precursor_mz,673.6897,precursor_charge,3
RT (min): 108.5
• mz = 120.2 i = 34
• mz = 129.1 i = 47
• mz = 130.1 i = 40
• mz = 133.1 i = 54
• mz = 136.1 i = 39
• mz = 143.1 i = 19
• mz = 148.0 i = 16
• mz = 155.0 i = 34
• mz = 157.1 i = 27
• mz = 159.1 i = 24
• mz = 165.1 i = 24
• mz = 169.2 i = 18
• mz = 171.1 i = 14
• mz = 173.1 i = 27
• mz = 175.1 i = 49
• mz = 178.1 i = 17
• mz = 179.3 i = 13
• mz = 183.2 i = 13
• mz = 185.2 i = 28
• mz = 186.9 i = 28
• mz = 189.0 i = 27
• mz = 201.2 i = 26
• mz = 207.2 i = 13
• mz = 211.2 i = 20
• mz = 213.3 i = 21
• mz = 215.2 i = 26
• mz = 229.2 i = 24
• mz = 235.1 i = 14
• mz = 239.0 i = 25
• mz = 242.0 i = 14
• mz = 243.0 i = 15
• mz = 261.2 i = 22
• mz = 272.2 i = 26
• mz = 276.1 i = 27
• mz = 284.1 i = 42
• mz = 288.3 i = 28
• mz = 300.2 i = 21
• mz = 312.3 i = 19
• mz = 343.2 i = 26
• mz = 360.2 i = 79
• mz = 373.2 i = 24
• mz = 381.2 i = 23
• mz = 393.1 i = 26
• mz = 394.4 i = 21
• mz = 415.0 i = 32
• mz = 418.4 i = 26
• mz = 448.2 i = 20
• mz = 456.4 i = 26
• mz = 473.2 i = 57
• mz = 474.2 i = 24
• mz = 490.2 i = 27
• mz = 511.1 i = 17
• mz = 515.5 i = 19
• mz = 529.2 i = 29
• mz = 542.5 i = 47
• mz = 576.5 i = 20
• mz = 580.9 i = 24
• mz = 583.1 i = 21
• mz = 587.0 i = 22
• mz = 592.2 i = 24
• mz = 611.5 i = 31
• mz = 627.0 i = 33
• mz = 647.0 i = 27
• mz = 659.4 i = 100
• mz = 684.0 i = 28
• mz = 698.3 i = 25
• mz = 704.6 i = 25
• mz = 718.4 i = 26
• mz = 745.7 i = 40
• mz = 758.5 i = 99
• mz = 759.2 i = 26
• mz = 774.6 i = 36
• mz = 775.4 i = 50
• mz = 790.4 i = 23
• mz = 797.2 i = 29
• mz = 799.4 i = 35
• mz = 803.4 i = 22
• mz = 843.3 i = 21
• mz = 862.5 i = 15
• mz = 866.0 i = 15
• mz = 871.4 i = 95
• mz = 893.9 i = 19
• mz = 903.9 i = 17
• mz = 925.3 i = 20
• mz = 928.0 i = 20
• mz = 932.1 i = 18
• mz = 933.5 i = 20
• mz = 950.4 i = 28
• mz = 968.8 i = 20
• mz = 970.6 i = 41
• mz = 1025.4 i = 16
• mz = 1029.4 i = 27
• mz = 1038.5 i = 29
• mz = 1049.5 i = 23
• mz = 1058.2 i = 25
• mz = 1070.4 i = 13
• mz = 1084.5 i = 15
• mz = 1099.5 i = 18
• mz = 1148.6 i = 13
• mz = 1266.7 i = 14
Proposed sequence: AELFDGTDTVVLVWLGQR
Confidence in the match: confident, 99%
Competing matches: none found
Chemical formula: C92H143N23O28
Monoisotopic mass: 2018.0473 Da
Precursor error: -0.0 ppm
Cleavages seen: 8 of 17
Protein's organism: Mycolicibacterium smegmatis
Order not shown by the fragments: A1-T9, G16-Q17
Fragment ions:
y1 175.1
y3 360.2
y4 473.2
y5 659.4
y6 758.5
y7 871.4
y8 970.6
b9 950.4
b10 1049.5
b11 1148.6
y1-18 157.1
y3-17 343.2
a2 173.1
imm(F) 120.2
imm(W) 159.1
y4 iso1 474.2

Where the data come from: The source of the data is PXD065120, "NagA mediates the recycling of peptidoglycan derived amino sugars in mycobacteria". The sample material stems from Mycolicibacterium smegmatis. Sample details: material: whole cells; medium: Middlebrook 7H9; time: mid-exponential phase (OD600 0.8); genotype: nagA deletion mutant. Proteolysis was carried out with trypsin. Measurements were performed with Orbitrap Fusion as the instrument. Fragment masses are of low resolution, good to about 0.5 m/z.